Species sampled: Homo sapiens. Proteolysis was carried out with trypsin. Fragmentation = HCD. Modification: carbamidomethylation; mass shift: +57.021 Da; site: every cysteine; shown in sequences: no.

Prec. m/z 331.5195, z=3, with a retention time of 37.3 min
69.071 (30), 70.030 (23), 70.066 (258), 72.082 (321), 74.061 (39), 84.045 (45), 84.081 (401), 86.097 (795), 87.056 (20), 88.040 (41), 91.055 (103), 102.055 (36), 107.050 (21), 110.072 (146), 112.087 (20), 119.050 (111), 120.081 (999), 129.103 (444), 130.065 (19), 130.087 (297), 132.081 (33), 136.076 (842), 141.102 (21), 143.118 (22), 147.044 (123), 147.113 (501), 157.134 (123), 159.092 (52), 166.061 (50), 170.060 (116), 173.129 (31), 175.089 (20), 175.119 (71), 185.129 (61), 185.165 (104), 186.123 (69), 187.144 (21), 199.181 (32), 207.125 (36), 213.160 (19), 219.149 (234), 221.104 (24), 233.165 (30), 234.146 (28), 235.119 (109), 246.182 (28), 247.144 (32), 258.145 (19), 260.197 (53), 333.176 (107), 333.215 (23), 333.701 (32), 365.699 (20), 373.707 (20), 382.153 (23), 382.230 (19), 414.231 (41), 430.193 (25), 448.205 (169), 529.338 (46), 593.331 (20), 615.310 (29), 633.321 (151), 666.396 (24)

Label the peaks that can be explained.
147.113: y(1) +K
74.061: y(1)(2+)
333.176: y(3) +GE
448.205: y(4) +N[Deamidated]
633.321: y(6) +GK
373.707: y(7)(2+) +I
247.144: b(2) +FV
129.103: y(1)-H2O
130.087: y(1)-NH3
258.145: y(2)-H2O
430.193: y(4)-H2O
615.310: y(6)-H2O
414.231: y(8)-H2O(2+)
219.149: a(2)
185.165: internal VI-CO
186.123: internal GK
213.160: internal VI
72.082: immonium V
84.045: immonium E-H2O
84.081: immonium K-NH3
86.097: immonium L/I
102.055: immonium E
120.081: immonium F

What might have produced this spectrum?
FVIGKN[Deamidated]GEK
ID confidence: almost certain

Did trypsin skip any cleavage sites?
1, C-terminal to K5.

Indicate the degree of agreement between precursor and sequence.
With a calculated m/z of 331.5186, the error comes to +2.8 ppm.

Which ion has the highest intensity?
m/z 120.081 is identified as immonium F, representing the immonium ion of phenylalanine.